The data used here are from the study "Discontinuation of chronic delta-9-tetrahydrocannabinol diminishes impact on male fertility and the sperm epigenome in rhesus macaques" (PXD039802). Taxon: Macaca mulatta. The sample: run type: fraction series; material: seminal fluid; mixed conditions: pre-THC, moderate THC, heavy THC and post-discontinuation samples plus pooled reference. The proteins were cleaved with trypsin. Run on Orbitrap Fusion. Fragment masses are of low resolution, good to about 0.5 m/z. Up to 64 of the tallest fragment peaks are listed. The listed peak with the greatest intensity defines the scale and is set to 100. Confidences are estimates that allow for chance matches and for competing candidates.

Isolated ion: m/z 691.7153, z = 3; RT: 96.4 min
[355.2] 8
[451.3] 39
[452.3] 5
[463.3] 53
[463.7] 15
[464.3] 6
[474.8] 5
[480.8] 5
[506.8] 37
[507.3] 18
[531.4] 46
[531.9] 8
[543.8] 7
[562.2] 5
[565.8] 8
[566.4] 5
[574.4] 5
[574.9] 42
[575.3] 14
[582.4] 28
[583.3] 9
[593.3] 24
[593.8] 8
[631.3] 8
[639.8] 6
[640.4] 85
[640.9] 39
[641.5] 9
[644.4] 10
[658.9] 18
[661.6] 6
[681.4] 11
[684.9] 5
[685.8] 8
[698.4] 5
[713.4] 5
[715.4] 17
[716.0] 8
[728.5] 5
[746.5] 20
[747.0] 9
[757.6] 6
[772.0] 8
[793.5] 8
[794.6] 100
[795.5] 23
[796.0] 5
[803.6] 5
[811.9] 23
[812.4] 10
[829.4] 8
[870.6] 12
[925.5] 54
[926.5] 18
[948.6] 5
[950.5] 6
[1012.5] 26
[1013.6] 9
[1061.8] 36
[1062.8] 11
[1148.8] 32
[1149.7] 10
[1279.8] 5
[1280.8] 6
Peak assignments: {"451.3": "y1 +K[+304.2071]", "582.4": "y2 +M", "713.4": "y3 +M", "925.5": "y5 +PD", "463.3": "y5++", "1012.5": "y6 +S", "506.8": "y6++", "1279.8": "y9 +PGI", "640.4": "y9++", "681.4": "b3 +[+304.2071]-VYN", "794.6": "b4 +I", "948.6": "b6 +PG", "474.8": "b6++", "1061.8": "b7 +I", "531.4": "b7++", "1148.8": "b8 +S", "574.9": "b8++", "746.5": "b11++ +PDM", "811.9": "b12++ +M", "631.3": "y9-H2O++", "685.8": "p-H2O+++", "452.3": "y1 isotope", "583.3": "y2 isotope", "795.5": "b4 isotope", "926.5": "y5 isotope", "1013.6": "y6 isotope", "1062.8": "b7 isotope", "1149.7": "b8 isotope"}
First choice: [+304.2071]-VYNIPGISPDMMK[+304.2071]
Assignment confidence: secure, 99%
Lower-ranked matches: none close
Mods: a TMTpro tag on the N-terminus and a TMTpro tag on K13; Chemical formula: C81[13C]14H155N17[15N]4O25S2; Monoisotopic mass: 2072.1296 Da; Mass error: -2.6 ppm; Source protein: Kelch-like protein 10 (KLHL10, G7NIJ7); Location: 79-91; Observed mass: 2072.124 Da; Residues whose order the peaks leave open: V1-N3, P5-G6, P9-D10